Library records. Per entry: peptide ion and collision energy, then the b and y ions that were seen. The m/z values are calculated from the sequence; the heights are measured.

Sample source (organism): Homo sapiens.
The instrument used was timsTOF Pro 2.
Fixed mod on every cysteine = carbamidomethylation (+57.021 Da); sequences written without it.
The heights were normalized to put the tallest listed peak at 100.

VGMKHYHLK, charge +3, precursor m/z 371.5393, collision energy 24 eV
260.197;15 y2
397.256;82 y3
413.240;51 y6²⁺
483.753;100 b8²⁺
507.271;78 y8²⁺
553.292;31 b5
560.319;93 y4
697.378;41 y5
825.473;43 y6

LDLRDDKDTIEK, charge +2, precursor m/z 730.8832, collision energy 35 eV
276.155;53 y2
389.239;65 y3
490.287;42 y4
498.303;42 b4
605.314;58 y5
613.330;20 b5
728.357;78 b6
733.409;45 y6
848.436;100 y7
856.452;71 b7
963.463;65 y8
971.479;69 b8

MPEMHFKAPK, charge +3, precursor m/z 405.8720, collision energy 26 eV
244.166;18 y2
315.203;73 y3
364.216;66 y6²⁺
443.298;43 y4
494.258;100 y8²⁺
542.784;18 y9²⁺
590.366;96 y5
858.465;91 y7
987.508;54 y8

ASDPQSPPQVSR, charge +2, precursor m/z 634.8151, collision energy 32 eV
274.103;54 b3
361.219;72 y3
489.278;24 y4
499.215;50 b5
586.247;33 b6
586.331;74 y5
683.383;100 y6
770.416;26 y7
898.474;53 y8
995.527;32 y9

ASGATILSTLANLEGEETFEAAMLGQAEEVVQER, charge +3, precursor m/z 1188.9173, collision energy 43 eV
304.162;7 y2
388.183;18 b5
432.220;83 y3
501.267;14 b6
531.289;100 y4
544.273;14 y9²⁺
614.351;9 b7
630.357;37 y5
694.846;9 y12²⁺
701.383;29 b8
759.400;32 y6
802.430;35 b9
888.442;19 y7
915.515;9 b10
959.479;43 y8
986.552;32 b11
1018.983;21 y18²⁺
1087.538;17 y9
1100.595;39 b12
1144.559;68 y10
1213.679;26 b13
1257.643;8 y11
1290.100;38 y23²⁺
1325.619;19 y24²⁺
1342.721;40 b14
1388.684;26 y12
1459.721;14 y13
1476.201;34 y27²⁺
1528.785;7 b16
1532.743;22 y28²⁺
1657.828;9 b17

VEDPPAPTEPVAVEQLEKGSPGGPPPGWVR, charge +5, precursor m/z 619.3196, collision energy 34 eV
461.748;54 y9²⁺
510.275;100 y10²⁺
706.341;29 b7
767.412;38 y15²⁺
965.494;28 b18²⁺
1030.550;13 y20²⁺

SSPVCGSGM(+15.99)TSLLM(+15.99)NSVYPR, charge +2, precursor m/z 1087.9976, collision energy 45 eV
272.172;68 y2
435.235;100 y3
882.414;17 y7
995.498;17 y8
1108.582;17 y9

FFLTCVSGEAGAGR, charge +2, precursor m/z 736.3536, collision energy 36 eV
295.144;32 b2
408.228;15 b3
509.276;79 b4
560.279;79 y6
617.300;62 y7
704.332;100 y8
803.401;45 y9
963.431;59 y10
1064.479;32 y11
1177.563;68 y12

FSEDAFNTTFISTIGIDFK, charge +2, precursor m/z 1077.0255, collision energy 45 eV
294.181;24 y2
409.208;100 y3
550.214;55 b5
579.314;51 y5
697.283;57 b6
793.445;26 y7
811.326;22 b7
880.477;29 y8
1140.630;56 y10
1241.678;26 y11
1342.725;11 y12
1456.768;11 y13